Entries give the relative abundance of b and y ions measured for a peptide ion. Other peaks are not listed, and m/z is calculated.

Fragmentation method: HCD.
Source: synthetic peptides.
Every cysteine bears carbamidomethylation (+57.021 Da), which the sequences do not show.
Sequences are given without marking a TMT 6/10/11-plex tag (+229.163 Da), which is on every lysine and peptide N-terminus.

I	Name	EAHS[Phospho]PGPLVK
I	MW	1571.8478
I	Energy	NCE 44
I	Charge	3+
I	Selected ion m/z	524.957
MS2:
284.16=13 = b3^2+
359.21=34 = b1
367.66=11 = b4^2+
376.28=100 = y1
420.28=2 = y6^2+
430.25=46 = b2
444.69=3 = b6^2+
475.34=64 = y2
567.31=9 = b3
588.43=24 = y3
685.48=19 = y4
742.50=11 = y5

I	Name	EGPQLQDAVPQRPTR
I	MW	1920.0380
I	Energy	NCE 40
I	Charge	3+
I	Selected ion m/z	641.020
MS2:
175.12=23 = y1
265.16=2 = y4^2+
329.19=2 = y5^2+
359.21=17 = b1
373.22=18 = y3
377.72=31 = y6^2+
416.23=31 = b2
427.25=3 = y7^2+
462.77=44 = y8^2+
513.29=5 = b3
520.29=2 = y9^2+
529.32=2 = y4
584.32=2 = y10^2+
640.86=2 = y11^2+
641.35=100 = b4
657.38=1 = y5
753.41=5 = y13^2+
754.43=41 = y6
774.92=1 = b12^2+
781.92=13 = y14^2+
853.50=2 = y7
873.97=4 = b14^2+
882.49=15 = b6
924.54=7 = y8
997.52=27 = b7
1039.56=3 = y9
1068.55=9 = b8
1167.62=5 = y10
1264.67=1 = b10

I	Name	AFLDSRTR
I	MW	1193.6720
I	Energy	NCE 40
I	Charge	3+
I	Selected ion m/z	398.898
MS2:
175.12=59 = y1
216.64=3 = y3^2+
260.15=100 = y4^2+
276.17=33 = y2
301.21=88 = b1
317.67=3 = y5^2+
374.21=5 = y6^2+
432.27=1 = y3
447.74=8 = y7^2+
448.28=61 = b2
460.26=4 = b6^2+
519.30=6 = y4
561.36=9 = b3
634.33=3 = y5
676.39=17 = b4

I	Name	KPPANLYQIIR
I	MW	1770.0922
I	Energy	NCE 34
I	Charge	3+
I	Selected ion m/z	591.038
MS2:
175.12=100 = y1
288.20=3 = y2
294.22=100 = b1^2+
342.74=16 = b2^2+
391.27=2 = b3^2+
401.29=6 = y3
426.79=22 = b4^2+
483.81=36 = b5^2+
529.35=12 = y4
540.35=47 = b6^2+
544.32=12 = y9^2+
587.43=51 = b1
592.84=82 = y10^2+
621.88=39 = b7^2+
685.91=83 = b8^2+
692.41=17 = y5
742.46=31 = b9^2+
799.00=12 = b10^2+
805.49=7 = y6
919.54=14 = y7
966.61=2 = b5
990.57=5 = y8
1087.63=13 = y9
1184.68=61 = y10

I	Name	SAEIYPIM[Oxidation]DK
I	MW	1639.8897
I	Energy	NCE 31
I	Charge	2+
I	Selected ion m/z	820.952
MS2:
317.20=15 = b1
376.28=79 = y1
388.24=13 = b2
424.74=2 = y5^2+
491.30=10 = y2
517.28=59 = b3
630.37=74 = b4
638.34=8 = y3
793.43=100 = b5
848.47=53 = y5
890.48=2 = b6
1003.57=11 = b7
1011.54=30 = y6
1124.62=11 = y7
1253.66=5 = y8
1265.63=19 = b9
1324.70=6 = y9